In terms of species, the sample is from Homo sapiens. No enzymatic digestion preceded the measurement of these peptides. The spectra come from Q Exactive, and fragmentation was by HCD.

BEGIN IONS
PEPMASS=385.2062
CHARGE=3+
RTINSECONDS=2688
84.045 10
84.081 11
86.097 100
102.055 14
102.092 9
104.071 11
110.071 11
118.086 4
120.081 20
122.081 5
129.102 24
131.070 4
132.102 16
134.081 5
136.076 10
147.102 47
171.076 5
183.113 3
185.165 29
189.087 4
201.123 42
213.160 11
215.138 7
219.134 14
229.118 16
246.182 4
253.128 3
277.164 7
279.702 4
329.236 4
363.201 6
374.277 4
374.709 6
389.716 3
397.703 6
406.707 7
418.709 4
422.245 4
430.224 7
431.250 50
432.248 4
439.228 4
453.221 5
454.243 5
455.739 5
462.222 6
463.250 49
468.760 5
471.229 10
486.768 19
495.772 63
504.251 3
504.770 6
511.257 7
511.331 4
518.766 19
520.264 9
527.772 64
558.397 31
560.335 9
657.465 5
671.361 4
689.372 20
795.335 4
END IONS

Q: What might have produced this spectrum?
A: VEFRAGKM[Oxidation]SL
Chance of being right: 99%
Close rivals: n/a

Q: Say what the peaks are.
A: {"Imm-E-H2O": 84.05, "Imm-K-NH3": 84.08, "Imm-L/I": 86.10, "Imm-E": 102.06, "Imm-F": 120.08, "y_1": 132.10, "a_2": 201.12, "y_2": 219.13, "b_2": 229.12, "y_7++": 389.72, "y_8-CH4SO++": 431.25, "y_8-H2O++": 454.24, "y_8++": 463.25, "y_9-CH4SO++": 495.77, "y_9-H2O++": 518.77, "y_9++": 527.77}

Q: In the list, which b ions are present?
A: b2.

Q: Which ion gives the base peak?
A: It is Imm-L/I at m/z 86.097: the immonium ion of leucine or isoleucine.

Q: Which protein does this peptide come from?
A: Proteasomal ubiquitin receptor ADRM1 (ADRM1, Q16186), residues 24 to 33.

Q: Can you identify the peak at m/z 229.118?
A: At m/z 229.118 the ion is b_2, which denotes the first 2 residues (VE), charge 1+.